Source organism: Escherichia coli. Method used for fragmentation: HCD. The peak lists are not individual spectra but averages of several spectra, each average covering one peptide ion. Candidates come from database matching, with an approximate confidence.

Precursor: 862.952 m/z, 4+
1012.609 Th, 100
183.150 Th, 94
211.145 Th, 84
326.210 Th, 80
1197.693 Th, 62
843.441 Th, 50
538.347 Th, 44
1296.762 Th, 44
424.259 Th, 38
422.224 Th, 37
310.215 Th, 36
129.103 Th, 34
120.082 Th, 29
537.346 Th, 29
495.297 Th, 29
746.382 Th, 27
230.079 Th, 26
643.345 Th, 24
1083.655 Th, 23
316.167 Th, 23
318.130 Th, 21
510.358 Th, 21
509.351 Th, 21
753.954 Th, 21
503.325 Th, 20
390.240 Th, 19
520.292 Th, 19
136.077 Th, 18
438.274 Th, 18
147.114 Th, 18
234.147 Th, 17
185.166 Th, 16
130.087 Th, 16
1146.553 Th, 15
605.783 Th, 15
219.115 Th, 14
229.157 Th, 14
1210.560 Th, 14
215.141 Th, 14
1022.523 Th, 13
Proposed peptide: IALNIAGDAEKEQINRGDWLLADVPPEPFTR (confidence 60%)
Fragment assignments: 520.292: y4, 746.382: y6, 843.441: y7, 422.224: y7^2+, 316.167: y5-H2O^2+, 120.082: Imm-F